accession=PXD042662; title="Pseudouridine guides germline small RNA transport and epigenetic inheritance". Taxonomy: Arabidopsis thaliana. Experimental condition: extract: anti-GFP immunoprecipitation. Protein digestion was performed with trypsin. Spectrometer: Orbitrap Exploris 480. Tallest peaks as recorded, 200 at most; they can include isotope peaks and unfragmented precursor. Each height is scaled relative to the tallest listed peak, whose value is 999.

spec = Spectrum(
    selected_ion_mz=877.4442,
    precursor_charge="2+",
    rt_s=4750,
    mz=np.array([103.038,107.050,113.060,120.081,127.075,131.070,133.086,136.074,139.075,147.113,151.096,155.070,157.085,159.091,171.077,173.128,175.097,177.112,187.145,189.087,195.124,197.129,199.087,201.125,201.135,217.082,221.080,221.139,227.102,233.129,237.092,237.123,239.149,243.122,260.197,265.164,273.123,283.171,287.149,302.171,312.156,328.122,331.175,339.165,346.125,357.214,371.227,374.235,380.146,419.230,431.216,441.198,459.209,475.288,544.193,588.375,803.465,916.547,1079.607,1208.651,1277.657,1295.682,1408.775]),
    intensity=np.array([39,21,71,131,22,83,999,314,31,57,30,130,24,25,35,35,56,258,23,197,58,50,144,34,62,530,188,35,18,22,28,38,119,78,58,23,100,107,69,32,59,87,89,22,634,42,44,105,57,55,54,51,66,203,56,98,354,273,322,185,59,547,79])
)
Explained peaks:
ion	m/z
b3	346.125
y11	1295.682
b2	217.082
y7	803.465
y9	1079.607
Y immonium	136.074
y8	916.547
y4	475.288
a2	189.087
y10	1208.651
y5	588.375
y12	1408.775
b4	459.209
y2	260.197
int. SEY	380.146
y1	147.113
a4	431.216
b4-H2O	441.198
y3-NH3	357.214
int. IS-CO	173.128
int. IS	201.125
Peptide matches:
  SEEISEYLSQITNLK (confidence 0.99)
PTMs: none; Intensity explained: 53%; Cleavages seen: 11 of 14; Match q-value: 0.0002; Residues the ladder does not order: S1-E2, S9-Q10, T12-N13